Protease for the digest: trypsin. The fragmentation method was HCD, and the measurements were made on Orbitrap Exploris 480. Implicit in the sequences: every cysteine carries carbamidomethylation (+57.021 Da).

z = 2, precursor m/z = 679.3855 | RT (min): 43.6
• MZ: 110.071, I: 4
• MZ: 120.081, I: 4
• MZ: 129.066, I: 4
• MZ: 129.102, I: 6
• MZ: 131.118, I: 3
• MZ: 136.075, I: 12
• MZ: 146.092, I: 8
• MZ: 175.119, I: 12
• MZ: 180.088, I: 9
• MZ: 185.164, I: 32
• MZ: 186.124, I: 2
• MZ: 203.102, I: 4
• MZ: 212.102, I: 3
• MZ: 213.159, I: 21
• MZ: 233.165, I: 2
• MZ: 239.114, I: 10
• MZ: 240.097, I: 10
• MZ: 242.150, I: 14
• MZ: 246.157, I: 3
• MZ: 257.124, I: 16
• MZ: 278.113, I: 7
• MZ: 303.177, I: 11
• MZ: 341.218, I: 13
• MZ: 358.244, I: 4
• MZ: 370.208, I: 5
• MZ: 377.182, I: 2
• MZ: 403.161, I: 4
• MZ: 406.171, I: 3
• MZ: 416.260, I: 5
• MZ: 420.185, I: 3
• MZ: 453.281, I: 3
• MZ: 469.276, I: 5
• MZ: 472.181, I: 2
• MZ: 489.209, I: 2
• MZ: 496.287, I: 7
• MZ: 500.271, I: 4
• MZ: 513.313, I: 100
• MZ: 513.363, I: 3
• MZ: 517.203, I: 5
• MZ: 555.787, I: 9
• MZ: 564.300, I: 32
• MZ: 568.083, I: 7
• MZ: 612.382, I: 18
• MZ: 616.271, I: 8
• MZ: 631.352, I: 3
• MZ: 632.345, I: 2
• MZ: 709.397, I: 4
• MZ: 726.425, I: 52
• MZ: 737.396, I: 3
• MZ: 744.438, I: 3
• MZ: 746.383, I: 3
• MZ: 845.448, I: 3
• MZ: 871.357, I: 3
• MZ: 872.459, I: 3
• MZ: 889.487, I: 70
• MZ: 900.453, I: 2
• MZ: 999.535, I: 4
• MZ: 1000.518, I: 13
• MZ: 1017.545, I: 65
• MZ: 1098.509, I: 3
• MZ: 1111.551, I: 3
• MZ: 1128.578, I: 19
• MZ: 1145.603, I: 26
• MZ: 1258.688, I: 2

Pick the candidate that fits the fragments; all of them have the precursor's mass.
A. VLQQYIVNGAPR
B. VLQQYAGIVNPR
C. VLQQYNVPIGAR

The answer is C.

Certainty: 99%
Marked peaks:
ion	m/z
internal GA	129.07
Imm-Y	136.08
y1	175.12
a2	185.16
b2	213.16
internal LQ	242.15
y2	246.16
internal QQ	257.12
internal YN	278.11
y3	303.18
b3	341.22
internal LQQ	370.21
internal YNV	377.18
internal QYN	406.17
y4	416.26
internal QQY	420.19
b4	469.28
y5-NH3	496.29
y5	513.31
y6	612.38
b5	632.35
y7-NH3	709.40
y7	726.43
b6	746.38
b7	845.45
y8-NH3	872.46
y8	889.49
y9-NH3	1000.52
y9	1017.55
y10-NH3	1128.58
y10	1145.60
y11	1258.69